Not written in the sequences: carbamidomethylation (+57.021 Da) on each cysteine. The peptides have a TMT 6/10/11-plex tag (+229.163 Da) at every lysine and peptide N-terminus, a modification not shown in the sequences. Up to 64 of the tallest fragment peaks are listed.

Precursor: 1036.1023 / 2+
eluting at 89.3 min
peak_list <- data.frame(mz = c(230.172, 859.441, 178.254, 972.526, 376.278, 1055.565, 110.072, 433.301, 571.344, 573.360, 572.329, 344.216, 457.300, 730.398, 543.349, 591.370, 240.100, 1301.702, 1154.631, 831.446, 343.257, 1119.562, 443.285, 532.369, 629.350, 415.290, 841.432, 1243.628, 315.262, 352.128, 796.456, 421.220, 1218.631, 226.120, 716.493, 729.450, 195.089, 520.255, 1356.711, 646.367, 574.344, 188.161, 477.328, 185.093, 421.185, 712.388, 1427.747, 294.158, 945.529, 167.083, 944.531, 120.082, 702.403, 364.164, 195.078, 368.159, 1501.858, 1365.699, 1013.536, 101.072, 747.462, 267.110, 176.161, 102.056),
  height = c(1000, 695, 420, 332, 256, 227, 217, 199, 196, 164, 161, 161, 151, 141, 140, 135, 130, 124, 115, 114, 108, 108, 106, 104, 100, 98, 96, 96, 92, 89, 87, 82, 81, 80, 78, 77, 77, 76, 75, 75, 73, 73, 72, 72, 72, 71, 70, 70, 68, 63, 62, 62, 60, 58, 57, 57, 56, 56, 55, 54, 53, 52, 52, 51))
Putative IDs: {"INNPQSETEIAIVGK": "confident"}
Cleavages seen: 9 of 14; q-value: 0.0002; Stretches of unproven order: S6-I10, A11-I12
Assigned peaks: 101.07 imm(Q); 102.06 imm(E); 230.17 tag ion; 315.26 a1+; 343.26 b1+; 376.28 y1+; 415.29 y2-H2O+; 433.30 y2+; 457.30 b2+; 532.37 y3+; 543.35 a3+; 571.34 b3+; 702.40 y11++; 716.49 y5+; 796.46 b5+

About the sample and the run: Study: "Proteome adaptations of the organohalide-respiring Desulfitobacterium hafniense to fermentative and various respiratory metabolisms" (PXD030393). The origin of the sample is Desulfitobacterium hafniense DCB-2. Sample conditions: strain: DCB-2; material: cells; extract: OFF-Gel peptide fraction; fraction: 01. Enzyme used for proteolysis: trypsin. Instrument used: Orbitrap Fusion Lumos. Fragmentation used: HCD.